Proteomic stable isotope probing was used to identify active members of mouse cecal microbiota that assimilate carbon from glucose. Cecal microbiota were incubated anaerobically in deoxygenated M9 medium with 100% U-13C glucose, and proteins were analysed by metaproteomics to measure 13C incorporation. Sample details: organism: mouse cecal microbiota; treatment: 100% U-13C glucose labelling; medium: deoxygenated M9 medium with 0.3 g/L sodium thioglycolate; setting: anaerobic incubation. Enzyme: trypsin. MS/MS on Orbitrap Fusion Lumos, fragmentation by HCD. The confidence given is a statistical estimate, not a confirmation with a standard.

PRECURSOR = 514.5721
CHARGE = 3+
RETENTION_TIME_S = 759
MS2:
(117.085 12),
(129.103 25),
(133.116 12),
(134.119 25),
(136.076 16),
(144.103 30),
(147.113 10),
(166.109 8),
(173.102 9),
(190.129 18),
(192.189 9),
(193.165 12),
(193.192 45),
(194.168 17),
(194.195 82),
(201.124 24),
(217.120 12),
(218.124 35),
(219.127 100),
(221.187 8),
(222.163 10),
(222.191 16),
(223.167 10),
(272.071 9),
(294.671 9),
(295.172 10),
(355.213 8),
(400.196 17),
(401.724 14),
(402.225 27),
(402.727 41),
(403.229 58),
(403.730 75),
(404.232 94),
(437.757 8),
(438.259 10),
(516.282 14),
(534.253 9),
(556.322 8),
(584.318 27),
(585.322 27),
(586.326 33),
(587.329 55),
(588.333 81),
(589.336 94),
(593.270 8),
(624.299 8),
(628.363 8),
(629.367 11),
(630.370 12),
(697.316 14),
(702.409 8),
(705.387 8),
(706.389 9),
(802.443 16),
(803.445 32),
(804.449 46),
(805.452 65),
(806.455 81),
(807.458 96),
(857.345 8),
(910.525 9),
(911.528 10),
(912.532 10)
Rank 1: RAGDIATC[Carbamidomethyl]YSNADK
Match confidence: 0.90
Chemical formula: C62H100N20O24S
Theoretical neutral mass: 1540.6940 Da
Precursor neutral mass: 1540.694 Da
Stretches of unproven order: R1-D4, I5-A6, S10-D13
Ions assigned: y1 = 147.113 | y5 = 534.253 | y6 = 697.316 | y7 = 857.345 | b4 = 400.196 | b6 = 584.318 | y1-H2O = 129.103 | a6 = 556.322 | immonium Y = 136.076